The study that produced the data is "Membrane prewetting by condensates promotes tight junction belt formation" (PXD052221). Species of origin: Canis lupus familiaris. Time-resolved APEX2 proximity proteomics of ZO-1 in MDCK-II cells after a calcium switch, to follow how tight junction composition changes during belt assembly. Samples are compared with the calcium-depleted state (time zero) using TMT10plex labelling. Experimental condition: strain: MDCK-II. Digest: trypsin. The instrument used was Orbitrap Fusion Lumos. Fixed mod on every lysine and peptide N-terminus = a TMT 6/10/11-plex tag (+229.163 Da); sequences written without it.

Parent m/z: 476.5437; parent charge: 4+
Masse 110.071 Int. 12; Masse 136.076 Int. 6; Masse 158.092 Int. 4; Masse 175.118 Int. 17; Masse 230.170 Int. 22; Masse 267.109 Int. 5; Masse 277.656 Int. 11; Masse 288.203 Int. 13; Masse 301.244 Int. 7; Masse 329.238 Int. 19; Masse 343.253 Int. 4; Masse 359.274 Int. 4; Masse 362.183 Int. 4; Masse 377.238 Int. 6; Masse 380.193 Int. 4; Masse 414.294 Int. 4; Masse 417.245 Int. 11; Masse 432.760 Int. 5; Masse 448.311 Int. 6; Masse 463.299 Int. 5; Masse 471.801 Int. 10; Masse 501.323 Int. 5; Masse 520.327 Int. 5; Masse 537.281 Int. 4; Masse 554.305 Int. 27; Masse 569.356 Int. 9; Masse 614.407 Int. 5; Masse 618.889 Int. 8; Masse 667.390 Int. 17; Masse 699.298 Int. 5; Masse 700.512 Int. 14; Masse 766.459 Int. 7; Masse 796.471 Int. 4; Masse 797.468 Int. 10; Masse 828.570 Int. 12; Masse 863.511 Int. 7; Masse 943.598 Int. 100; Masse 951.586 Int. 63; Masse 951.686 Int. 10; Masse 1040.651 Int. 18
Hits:
#1 IKQDPPVIHELR (prob. 0.99)
Modifications: only the fixed ones
Elemental formula: C81[13C]8H149N21[15N]2O22
Error: +0.0 ppm
Matched intensity: 66%
Bonds covered: 11 of 11
Protein's organism: Canis lupus
Measured neutral mass: 1902.146 Da
Annotated peaks:
immonium H	110.07
y1-NH3	158.09
y1	175.12
cleaved tag	230.17
int. HE	267.11
y4++	277.66
y2	288.20
b1	343.25
int. IHE-H2O	362.18
int. IHE	380.19
y3	417.25
b4-H2O++	463.30
y4-NH3	537.28
y4	554.31
b6++	569.36
b7++	618.89
y5	667.39
b2	700.51
y6	766.46
b3	828.57
y7	863.51
b4	943.60
b5	1040.65